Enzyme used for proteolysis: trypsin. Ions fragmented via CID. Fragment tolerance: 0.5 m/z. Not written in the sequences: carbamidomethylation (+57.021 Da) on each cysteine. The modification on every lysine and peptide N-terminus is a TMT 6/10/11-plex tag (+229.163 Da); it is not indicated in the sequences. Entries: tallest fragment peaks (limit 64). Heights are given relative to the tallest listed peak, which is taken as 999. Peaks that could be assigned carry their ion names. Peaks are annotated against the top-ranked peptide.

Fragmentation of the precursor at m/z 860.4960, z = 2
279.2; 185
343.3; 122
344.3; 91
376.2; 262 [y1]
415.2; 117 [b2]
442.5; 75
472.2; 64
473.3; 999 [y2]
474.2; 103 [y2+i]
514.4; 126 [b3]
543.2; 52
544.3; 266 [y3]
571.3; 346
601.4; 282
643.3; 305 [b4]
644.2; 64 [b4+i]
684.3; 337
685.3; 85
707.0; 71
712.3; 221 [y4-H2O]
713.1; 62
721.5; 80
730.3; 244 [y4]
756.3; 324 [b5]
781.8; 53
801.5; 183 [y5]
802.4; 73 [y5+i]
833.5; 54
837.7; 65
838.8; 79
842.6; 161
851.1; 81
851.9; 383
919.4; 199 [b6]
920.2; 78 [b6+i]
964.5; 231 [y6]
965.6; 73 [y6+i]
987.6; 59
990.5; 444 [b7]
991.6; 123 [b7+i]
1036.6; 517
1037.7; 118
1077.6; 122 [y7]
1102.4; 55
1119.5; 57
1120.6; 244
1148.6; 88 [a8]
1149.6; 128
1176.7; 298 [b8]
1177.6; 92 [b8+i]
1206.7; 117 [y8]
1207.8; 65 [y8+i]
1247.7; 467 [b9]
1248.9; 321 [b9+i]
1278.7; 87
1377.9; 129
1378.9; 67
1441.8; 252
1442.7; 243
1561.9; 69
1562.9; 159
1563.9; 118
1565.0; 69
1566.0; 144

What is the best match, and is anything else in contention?
NAVEIYAWAPK
ID confidence: near certain
Not ruled out: none in contention